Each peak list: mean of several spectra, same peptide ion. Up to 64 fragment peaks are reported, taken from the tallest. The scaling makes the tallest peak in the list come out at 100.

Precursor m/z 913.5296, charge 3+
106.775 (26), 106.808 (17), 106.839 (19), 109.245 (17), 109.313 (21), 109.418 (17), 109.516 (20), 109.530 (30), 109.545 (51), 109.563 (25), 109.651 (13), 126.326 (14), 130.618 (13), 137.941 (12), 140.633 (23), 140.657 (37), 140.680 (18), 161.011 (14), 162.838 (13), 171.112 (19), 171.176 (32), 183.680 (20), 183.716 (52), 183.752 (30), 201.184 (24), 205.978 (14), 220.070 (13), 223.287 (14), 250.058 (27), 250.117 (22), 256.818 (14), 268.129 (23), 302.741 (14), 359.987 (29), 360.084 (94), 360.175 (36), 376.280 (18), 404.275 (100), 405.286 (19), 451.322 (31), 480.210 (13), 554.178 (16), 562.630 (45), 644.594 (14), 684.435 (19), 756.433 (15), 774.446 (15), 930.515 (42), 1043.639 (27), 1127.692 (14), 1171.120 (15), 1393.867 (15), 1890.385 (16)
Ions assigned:
a1	376.280
b1	404.275
b1 13C	405.286
y1	451.322
b4-H2O	756.433
b4	774.446
b6	930.515
b7	1043.639
Assignment: [iTRAQ8plex]-VPSWVGIPTSVALPFGVFEK[iTRAQ8plex]
Match probability: 90%
Theoretical neutral mass: 2737.5668 Da | Share of listed intensity explained: 20% | Bond coverage: 5 of 19 | Source protein: Alpha-glucan water dikinase 1, chloroplastic (GWD1, Q9SAC6) | Position in protein: 1107-1126 | Taxon: Arabidopsis thaliana

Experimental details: Taxonomy: Arabidopsis thaliana. The method of fragmentation was HCD.